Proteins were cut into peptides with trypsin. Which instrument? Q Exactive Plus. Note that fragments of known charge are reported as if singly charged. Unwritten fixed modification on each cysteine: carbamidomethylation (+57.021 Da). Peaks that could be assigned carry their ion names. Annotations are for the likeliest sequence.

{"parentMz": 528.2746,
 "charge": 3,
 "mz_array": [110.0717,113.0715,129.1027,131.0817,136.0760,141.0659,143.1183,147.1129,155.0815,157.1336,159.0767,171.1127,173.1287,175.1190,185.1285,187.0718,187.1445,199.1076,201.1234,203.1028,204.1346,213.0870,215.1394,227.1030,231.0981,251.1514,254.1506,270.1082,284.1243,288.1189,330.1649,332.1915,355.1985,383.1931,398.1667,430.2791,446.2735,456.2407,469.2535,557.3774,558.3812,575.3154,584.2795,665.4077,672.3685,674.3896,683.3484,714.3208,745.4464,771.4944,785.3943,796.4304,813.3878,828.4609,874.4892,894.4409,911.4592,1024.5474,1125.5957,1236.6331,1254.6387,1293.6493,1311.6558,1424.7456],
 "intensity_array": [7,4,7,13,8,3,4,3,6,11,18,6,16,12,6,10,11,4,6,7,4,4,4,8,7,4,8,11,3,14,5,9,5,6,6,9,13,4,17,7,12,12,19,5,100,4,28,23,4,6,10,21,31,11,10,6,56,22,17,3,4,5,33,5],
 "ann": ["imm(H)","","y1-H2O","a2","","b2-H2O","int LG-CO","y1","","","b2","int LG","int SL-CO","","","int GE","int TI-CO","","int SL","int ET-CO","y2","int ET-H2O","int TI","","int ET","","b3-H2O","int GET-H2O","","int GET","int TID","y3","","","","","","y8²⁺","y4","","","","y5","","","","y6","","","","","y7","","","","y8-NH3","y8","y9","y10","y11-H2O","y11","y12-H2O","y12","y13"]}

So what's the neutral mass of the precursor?
A neutral mass of 1581.802 Da follows from (m/z − 1.00728) × 3.

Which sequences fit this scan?
ASLGETIDIVDHQGK
Reliability: 0.99

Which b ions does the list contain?
b2.

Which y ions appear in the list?
y1, y2, y3, y4, y5, y6, y7, y8, y9, y10, y11, y12 and y13.